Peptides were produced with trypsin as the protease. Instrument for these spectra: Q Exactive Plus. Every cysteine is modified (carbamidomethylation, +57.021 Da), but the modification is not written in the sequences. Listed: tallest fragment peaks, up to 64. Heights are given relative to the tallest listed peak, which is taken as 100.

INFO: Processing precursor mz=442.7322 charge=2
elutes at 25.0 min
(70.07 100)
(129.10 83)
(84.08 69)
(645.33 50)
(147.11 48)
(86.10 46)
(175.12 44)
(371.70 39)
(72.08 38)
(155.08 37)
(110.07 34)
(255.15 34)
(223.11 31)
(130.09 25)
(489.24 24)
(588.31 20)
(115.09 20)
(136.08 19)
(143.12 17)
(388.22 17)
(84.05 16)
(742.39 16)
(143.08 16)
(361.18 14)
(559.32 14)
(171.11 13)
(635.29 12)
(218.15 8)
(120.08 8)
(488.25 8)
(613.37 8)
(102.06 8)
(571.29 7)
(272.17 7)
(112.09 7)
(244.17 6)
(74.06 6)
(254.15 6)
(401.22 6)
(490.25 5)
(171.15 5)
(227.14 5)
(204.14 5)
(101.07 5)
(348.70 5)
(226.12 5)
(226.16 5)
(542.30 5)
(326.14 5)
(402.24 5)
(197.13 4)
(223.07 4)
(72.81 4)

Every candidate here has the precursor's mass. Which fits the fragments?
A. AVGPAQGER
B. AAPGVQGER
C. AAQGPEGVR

Candidate B. Matches among the b and y ions: 4 for A, 8 for B and 4 for C.

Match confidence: confident
Peaks accounted for: 70.07 is imm. P, 72.08 is imm. V, 84.05 is imm. E-H2O, 101.07 is imm. Q, 102.06 is imm. E, 112.09 is imm. R-NH3, 115.09 is a2, 143.08 is b2, 175.12 is y1, 226.12 is internal APG, 254.15 is internal PGV, 361.18 is y3, 371.70 is y7++, 489.24 is y4, 588.31 is y5, 645.33 is y6, 742.39 is y7